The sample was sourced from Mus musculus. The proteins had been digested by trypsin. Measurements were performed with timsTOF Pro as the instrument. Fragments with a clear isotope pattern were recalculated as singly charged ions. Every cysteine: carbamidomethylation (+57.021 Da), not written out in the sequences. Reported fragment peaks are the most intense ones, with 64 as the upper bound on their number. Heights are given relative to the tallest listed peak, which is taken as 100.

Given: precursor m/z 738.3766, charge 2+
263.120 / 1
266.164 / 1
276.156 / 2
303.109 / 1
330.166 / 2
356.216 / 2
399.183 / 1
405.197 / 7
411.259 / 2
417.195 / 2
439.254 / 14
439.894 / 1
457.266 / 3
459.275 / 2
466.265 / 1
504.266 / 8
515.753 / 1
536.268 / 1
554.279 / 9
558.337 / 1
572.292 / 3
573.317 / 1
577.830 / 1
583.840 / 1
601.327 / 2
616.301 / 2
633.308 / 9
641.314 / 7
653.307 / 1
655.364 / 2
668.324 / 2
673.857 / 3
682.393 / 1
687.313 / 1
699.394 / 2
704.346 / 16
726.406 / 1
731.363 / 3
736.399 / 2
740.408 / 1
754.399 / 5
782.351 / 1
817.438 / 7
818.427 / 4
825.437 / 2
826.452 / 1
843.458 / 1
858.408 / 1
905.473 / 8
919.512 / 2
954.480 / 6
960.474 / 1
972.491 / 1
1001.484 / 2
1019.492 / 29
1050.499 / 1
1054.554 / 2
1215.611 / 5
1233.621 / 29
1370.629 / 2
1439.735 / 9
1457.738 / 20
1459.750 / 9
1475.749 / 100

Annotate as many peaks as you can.
y2 (276.16); internal K(hib)D (330.17); y3 (405.20); b3-18 (439.25); b3 (457.27); y4 (504.27); b4-18 (554.28); b4 (572.29); y5 (633.31); b5-18 (641.31); y11^2 (673.86); y6-17 (687.31); y6 (704.35); b6-18 (754.40); y7 (817.44); b7-18 (825.44); b7 (843.46); b8-18 (954.48); b8 (972.49); y9-18 (1001.48); y9 (1019.49); y10-18 (1215.61); y10 (1233.62); precursor (1475.75)

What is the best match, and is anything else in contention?
1. EIK(hib)DSLAEVEEK - 90%

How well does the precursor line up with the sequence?
Referenced to the computed m/z of 738.3774, the error is -1.1 ppm.

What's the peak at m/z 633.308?
m/z 633.308 is assigned as y5, that is, the last 5 residues (EVEEK), charge 1+.

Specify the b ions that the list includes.
b3, b4, b7 and b8.

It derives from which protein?
Leucine-rich repeat flightless-interacting protein 1 (Lrrfip1, Q3UZ39), residues 103 to 114.